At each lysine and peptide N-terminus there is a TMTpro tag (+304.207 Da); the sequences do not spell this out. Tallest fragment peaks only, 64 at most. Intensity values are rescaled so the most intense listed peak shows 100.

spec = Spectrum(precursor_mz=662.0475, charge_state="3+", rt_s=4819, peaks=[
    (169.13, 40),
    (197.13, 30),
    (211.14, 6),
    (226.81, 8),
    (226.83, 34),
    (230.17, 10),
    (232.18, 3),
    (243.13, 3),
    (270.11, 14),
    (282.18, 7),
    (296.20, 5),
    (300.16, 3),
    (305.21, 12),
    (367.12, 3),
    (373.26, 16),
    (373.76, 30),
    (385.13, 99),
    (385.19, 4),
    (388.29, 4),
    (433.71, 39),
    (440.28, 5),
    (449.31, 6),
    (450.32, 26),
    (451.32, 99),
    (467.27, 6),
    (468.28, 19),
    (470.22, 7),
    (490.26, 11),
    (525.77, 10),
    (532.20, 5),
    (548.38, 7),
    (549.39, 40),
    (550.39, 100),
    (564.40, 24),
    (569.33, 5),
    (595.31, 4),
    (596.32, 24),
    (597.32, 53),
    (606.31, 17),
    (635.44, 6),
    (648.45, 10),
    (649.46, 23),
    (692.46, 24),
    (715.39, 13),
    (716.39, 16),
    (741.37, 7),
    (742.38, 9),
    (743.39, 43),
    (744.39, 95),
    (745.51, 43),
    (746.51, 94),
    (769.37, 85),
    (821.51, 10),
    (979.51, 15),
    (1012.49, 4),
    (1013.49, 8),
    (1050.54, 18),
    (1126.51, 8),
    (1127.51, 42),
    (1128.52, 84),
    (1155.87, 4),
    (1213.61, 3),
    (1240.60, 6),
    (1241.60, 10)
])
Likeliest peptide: GDQ[Deamidated]YPIALEGALK (95%)
Formula: C78[13C]14H148N16[15N]4O27
Monoisotopic mass: 1983.1174 Da
Share of listed intensity explained: 21%
Backbone bonds with an ion: 9 of 12
Neutral mass: 1983.121 Da
Stretches of unproven order: G1-Q3, P5-I6
What each peak is: y1+ (451.32); y2+ (564.40); y3+ (635.44); y4+ (692.46); y5+ (821.51); b3+ (606.31); b4+ (769.37); b6+ (979.51); b7+ (1050.54); a4+ (741.37); tag ion (305.21)

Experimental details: Proteins were cut into peptides with trypsin. The mass spectrometer was Orbitrap Fusion Lumos.